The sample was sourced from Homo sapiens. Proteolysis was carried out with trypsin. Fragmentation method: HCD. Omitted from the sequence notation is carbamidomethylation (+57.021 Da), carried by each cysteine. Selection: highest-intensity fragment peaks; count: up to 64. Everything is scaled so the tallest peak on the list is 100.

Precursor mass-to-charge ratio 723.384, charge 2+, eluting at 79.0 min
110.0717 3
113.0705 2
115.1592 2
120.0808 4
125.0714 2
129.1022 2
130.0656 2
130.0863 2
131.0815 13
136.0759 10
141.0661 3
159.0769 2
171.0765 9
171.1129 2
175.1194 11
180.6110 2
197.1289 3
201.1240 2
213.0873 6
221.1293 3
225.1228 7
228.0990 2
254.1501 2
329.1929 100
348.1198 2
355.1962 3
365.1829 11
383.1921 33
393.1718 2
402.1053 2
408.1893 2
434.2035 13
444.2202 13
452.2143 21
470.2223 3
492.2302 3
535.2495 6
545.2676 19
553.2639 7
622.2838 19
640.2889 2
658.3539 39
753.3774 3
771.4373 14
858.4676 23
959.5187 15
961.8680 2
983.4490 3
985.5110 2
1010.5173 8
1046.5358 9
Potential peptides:
1. QLGTSTSILTDPGR | 99%
Calculated monoisotopic mass: 1444.7522 Da
Bonds covered: 8 of 13
Source protein: Carbohydrate-responsive element-binding protein (MLXIPL, Q9NP71)
Protein positions: 821-834
Neutral mass: 1444.753 Da
Stretches of unproven order: Q1-S5, P12-G13
What each peak is:
y1	175.1194
y3	329.1929
y4	444.2202
y5	545.2676
y6	658.3539
y7	771.4373
y8	858.4676
y9	959.5187
b2-NH3	225.1228
b4-NH3	383.1921
b5-NH3	470.2223
b10-NH3	985.5110
int(GT-CO)	131.0815
int(GT-H2O)	141.0661
int(GT)	159.0769
int(LG)	171.1129
int(SI)	201.1240
int(DP)	213.0873